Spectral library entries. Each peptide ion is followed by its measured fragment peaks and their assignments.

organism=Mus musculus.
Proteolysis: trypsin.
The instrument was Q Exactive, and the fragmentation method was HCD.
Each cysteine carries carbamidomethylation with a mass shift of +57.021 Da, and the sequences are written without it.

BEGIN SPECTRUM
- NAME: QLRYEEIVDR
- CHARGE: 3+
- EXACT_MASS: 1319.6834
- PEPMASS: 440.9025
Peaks
m/z:91.781, int:19
m/z:101.071, int:18, assignment:a1
m/z:102.055, int:42, assignment:immonium E
m/z:110.072, int:14
m/z:112.087, int:11, assignment:immonium R-NH3
m/z:120.081, int:34
m/z:129.102, int:15
m/z:130.050, int:11
m/z:130.086, int:13
m/z:136.076, int:44, assignment:immonium Y
m/z:147.113, int:23
m/z:158.092, int:11, assignment:y1-NH3
m/z:159.091, int:11
m/z:175.119, int:100, assignment:y1
m/z:183.149, int:21
m/z:185.165, int:18
m/z:197.129, int:16
m/z:215.139, int:11
m/z:273.120, int:14, assignment:y2-NH3
m/z:290.145, int:35, assignment:y2
m/z:336.678, int:11, assignment:b5-H2O^2
m/z:381.224, int:21, assignment:b3-NH3
m/z:389.214, int:97, assignment:y3
m/z:389.663, int:13
m/z:401.196, int:26, assignment:b6-H2O^2
m/z:419.680, int:14
m/z:428.893, int:12
m/z:434.898, int:99, assignment:parent-H2O^3
m/z:502.298, int:29, assignment:y4
m/z:503.220, int:13
m/z:516.291, int:11
m/z:540.275, int:11, assignment:y8^2
m/z:544.288, int:20, assignment:b4-NH3
m/z:613.330, int:11, assignment:y5-H2O
m/z:631.342, int:13, assignment:y5
m/z:652.336, int:12
m/z:671.315, int:19
m/z:673.326, int:27, assignment:b5-NH3
m/z:802.366, int:36, assignment:b6-NH3
m/z:819.401, int:13, assignment:b6
END SPECTRUM
Conf.: very high

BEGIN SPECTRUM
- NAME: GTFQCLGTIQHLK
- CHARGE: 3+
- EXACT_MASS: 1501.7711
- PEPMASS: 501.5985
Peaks
m/z:110.072, int:6, assignment:immonium H
m/z:113.071, int:7
m/z:120.081, int:100, assignment:immonium F
m/z:129.102, int:12, assignment:y1-H2O
m/z:130.086, int:11, assignment:y1-NH3
m/z:131.081, int:15, assignment:a2
m/z:136.076, int:22
m/z:147.113, int:22, assignment:y1
m/z:157.133, int:15
m/z:159.077, int:9, assignment:b2
m/z:165.102, int:11
m/z:175.119, int:6
m/z:181.097, int:11
m/z:185.128, int:9
m/z:187.107, int:9
m/z:209.092, int:13
m/z:221.129, int:15
m/z:233.164, int:10
m/z:246.127, int:8
m/z:260.197, int:7, assignment:y2
m/z:276.134, int:9, assignment:int. FQ
m/z:328.164, int:7
m/z:397.256, int:6, assignment:y3
m/z:441.250, int:5
m/z:498.304, int:5
m/z:499.290, int:9
m/z:516.313, int:14
m/z:529.274, int:9
m/z:590.320, int:8, assignment:y10-H2O^2
m/z:590.809, int:6, assignment:y10-NH3^2
m/z:629.408, int:12
m/z:638.401, int:6, assignment:y5
m/z:641.407, int:5
m/z:643.363, int:6
m/z:644.823, int:5
m/z:722.420, int:6, assignment:y6-NH3
m/z:776.467, int:13
m/z:796.466, int:13, assignment:y7
m/z:815.421, int:8
m/z:1069.575, int:5, assignment:y9
END SPECTRUM
Conf.: very high

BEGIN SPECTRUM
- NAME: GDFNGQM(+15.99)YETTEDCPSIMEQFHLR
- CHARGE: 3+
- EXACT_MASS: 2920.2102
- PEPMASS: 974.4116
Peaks
m/z:229.093, int:30
m/z:288.202, int:19, assignment:y2
m/z:300.166, int:25
m/z:311.105, int:17, assignment:int. M(+15.99)Y
m/z:425.262, int:28, assignment:y3
m/z:454.225, int:17
m/z:480.745, int:15, assignment:y7^2
m/z:496.255, int:15
m/z:572.332, int:15, assignment:y4
m/z:580.795, int:16, assignment:y9^2
m/z:629.323, int:36, assignment:y10^2
m/z:700.387, int:35, assignment:y5
m/z:709.840, int:18
m/z:810.902, int:36
m/z:829.434, int:44, assignment:y6
m/z:932.433, int:26, assignment:y15^2
m/z:932.917, int:26
m/z:960.466, int:90, assignment:y7
m/z:991.503, int:24
m/z:992.515, int:29
m/z:996.937, int:17, assignment:y16^2
m/z:1073.562, int:26, assignment:y8
m/z:1078.975, int:19
m/z:1096.539, int:41
m/z:1097.559, int:19
m/z:1151.990, int:17, assignment:y18^2
m/z:1160.593, int:22, assignment:y9
m/z:1167.584, int:22
m/z:1240.611, int:17, assignment:y10-NH3
m/z:1245.049, int:18
m/z:1257.636, int:100, assignment:y10
m/z:1271.010, int:15
m/z:1282.602, int:30
m/z:1318.738, int:18
m/z:1395.712, int:18
m/z:1417.676, int:23, assignment:y11
m/z:1602.831, int:46
m/z:1605.860, int:15
m/z:1620.800, int:55
m/z:2231.854, int:17
END SPECTRUM
Conf.: very high